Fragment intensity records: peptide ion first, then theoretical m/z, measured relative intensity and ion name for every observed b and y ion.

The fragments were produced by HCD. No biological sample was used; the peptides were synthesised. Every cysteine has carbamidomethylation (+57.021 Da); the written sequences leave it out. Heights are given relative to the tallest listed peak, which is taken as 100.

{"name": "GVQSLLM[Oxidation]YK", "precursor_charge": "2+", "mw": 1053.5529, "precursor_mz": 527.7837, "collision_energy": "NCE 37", "msms": [[147.113, 31, "y1"], [157.097, 67, "b2"], [285.156, 18, "b3"], [285.651, 2, "y4(2+)"], [310.176, 92, "y2"], [342.193, 4, "y5(2+)"], [372.188, 5, "b4"], [457.212, 100, "y3"], [570.296, 82, "y4"], [683.380, 23, "y5"], [770.412, 43, "y6"], [898.470, 8, "y7"]]}

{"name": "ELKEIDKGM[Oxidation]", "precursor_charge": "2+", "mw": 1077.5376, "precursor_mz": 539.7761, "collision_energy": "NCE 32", "msms": [[166.053, 14, "y1"], [223.075, 29, "y2"], [351.170, 27, "y3"], [371.229, 9, "b3"], [418.713, 80, "y7(2+)"], [466.197, 47, "y4"], [475.255, 21, "y8(2+)"], [500.271, 17, "b4"], [579.281, 64, "y5"], [708.323, 100, "y6"], [836.418, 36, "y7"]]}

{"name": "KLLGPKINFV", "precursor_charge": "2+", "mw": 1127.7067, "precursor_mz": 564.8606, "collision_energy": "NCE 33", "msms": [[118.086, 15, "y1"], [242.186, 34, "b2"], [265.155, 54, "y2"], [355.270, 46, "b3"], [375.765, 2, "b7(2+)"], [379.198, 5, "y3"], [412.292, 17, "b4"], [432.787, 7, "b8(2+)"], [506.321, 22, "b9(2+)"], [509.345, 51, "b5"], [620.377, 7, "y5"], [637.440, 22, "b6"], [717.429, 49, "y6"], [750.524, 29, "b7"], [774.451, 73, "y7"], [864.567, 49, "b8"], [887.535, 100, "y8"], [1000.619, 44, "y9"], [1011.635, 15, "b9"]]}

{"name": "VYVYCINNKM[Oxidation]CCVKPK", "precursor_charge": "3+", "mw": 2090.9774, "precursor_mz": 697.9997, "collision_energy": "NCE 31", "msms": [[147.113, 18, "y1"], [244.166, 68, "y2"], [263.139, 100, "b2"], [362.207, 11, "b3"], [372.261, 16, "y3"], [647.807, 8, "y10(2+)"], [704.349, 14, "y11(2+)"], [784.364, 30, "y12(2+)"], [791.390, 8, "y6"], [865.896, 51, "y13(2+)"], [915.430, 51, "y14(2+)"], [938.426, 9, "y7"], [996.962, 15, "y15(2+)"], [1066.521, 5, "y8"], [1180.563, 5, "y9"], [1294.606, 9, "y10"]]}

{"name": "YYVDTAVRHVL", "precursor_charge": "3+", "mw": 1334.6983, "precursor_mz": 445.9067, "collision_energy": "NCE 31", "msms": [[132.102, 37, "y1"], [231.170, 26, "y2"], [327.134, 27, "b2"], [347.722, 6, "y6(2+)"], [368.229, 9, "y3"], [398.245, 51, "y7(2+)"], [455.759, 50, "y8(2+)"], [505.293, 89, "y9(2+)"], [524.330, 29, "y4"], [553.275, 5, "b9(2+)"], [586.825, 33, "y10(2+)"], [623.399, 40, "y5"], [694.436, 35, "y6"], [795.484, 57, "y7"], [910.510, 100, "y8"], [968.484, 3, "b8"], [1009.579, 8, "y9"]]}

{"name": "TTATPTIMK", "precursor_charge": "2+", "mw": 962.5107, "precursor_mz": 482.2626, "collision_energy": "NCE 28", "msms": [[147.113, 22, "y1"], [203.103, 36, "b2"], [274.140, 4, "b3"], [278.153, 11, "y2"], [295.173, 5, "y5(2+)"], [345.696, 2, "y6(2+)"], [375.187, 2, "b4"], [381.215, 2, "y7(2+)"], [391.237, 5, "y3"], [431.739, 2, "y8(2+)"], [492.285, 3, "y4"], [589.338, 58, "y5"], [690.385, 37, "y6"], [761.423, 100, "y7"], [862.470, 14, "y8"]]}

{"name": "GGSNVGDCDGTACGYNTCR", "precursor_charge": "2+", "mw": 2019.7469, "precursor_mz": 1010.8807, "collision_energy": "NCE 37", "msms": [[115.050, 7, "b2"], [175.119, 25, "y1"], [202.082, 35, "b3"], [316.125, 24, "b4"], [335.150, 18, "y2"], [415.194, 16, "b5"], [436.197, 27, "y3"], [550.240, 32, "y4"], [713.304, 11, "y5"], [770.325, 53, "y6"], [930.356, 62, "y7"], [1001.393, 62, "y8"], [1102.440, 17, "y9"], [1159.462, 100, "y10"], [1274.489, 26, "y11"], [1434.520, 33, "y12"], [1549.546, 13, "y13"], [1606.568, 62, "y14"]]}

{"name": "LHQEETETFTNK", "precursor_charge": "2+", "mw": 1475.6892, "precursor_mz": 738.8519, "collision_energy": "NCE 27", "msms": [[147.113, 2, "y1"], [251.150, 51, "b2"], [261.156, 5, "y2"], [362.203, 5, "y3"], [379.209, 12, "b3"], [508.251, 4, "b4"], [509.272, 4, "y4"], [610.320, 5, "y5"], [613.780, 1, "y10(2+)"], [637.294, 3, "b5"], [682.310, 34, "y11(2+)"], [738.342, 8, "b6"], [739.362, 100, "y6"], [840.410, 4, "y7"], [867.384, 2, "b7"], [968.432, 2, "b8"], [969.452, 7, "y8"], [1098.495, 14, "y9"], [1115.500, 2, "b9"], [1216.548, 2, "b10"], [1226.554, 33, "y10"]]}

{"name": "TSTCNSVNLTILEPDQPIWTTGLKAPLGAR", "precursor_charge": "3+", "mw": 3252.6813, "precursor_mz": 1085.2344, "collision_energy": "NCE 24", "msms": [[175.119, 7, "y1"], [450.165, 7, "b4"], [513.314, 5, "y5"], [542.827, 7, "y11(2+)"], [564.208, 5, "b5"], [584.352, 9, "y6"], [635.867, 9, "y12(2+)"], [651.240, 5, "b6"], [740.935, 10, "y14(2+)"], [750.309, 17, "b7"], [804.965, 10, "y15(2+)"], [864.352, 5, "b8"], [911.005, 100, "y17(2+)"], [975.526, 43, "y18(2+)"], [977.436, 22, "b9"], [1032.068, 76, "y19(2+)"], [1078.483, 12, "b10"], [1084.647, 12, "y11"], [1088.610, 40, "y20(2+)"], [1191.567, 9, "b11"], [1195.676, 17, "y22(2+)"], [1252.697, 41, "y23(2+)"], [1302.231, 9, "y24(2+)"], [1304.651, 7, "b12"], [1433.694, 10, "b13"]]}

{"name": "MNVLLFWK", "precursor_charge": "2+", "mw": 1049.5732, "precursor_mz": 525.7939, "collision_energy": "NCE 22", "msms": [[147.113, 11, "y1"], [246.091, 100, "b2"], [333.192, 18, "y2"], [345.159, 54, "b3"], [403.252, 4, "y6(2+)"], [458.243, 13, "b4"], [460.274, 4, "y7(2+)"], [480.261, 37, "y3"], [571.327, 8, "b5"], [593.345, 72, "y4"], [706.429, 97, "y5"], [718.396, 5, "b6"], [805.497, 99, "y6"], [904.475, 3, "b7"], [919.540, 71, "y7"]]}

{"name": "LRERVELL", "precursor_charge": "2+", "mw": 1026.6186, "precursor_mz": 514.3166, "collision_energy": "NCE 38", "msms": [[132.102, 13, "y1"], [245.186, 7, "y2"], [270.192, 3, "b2"], [278.172, 12, "b4(2+)"], [327.706, 1, "b5(2+)"], [392.227, 32, "b6(2+)"], [399.235, 3, "b3"], [448.769, 4, "b7(2+)"], [457.775, 100, "y7(2+)"], [629.398, 4, "y5"], [758.441, 12, "y6"]]}

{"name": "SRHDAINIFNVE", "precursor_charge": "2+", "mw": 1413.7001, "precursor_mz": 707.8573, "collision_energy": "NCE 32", "msms": [[148.060, 7, "y1"], [244.140, 3, "b2"], [247.129, 17, "y2"], [340.677, 5, "b6(2+)"], [381.199, 2, "b3"], [397.699, 100, "b7(2+)"], [454.241, 70, "b8(2+)"], [496.226, 13, "b4"], [508.240, 2, "y4"], [527.775, 19, "b9(2+)"], [567.263, 15, "b5"], [584.797, 28, "b10(2+)"], [634.331, 12, "b11(2+)"], [680.347, 24, "b6"], [794.390, 52, "b7"], [907.474, 35, "b8"], [1054.543, 21, "b9"], [1168.586, 22, "b10"]]}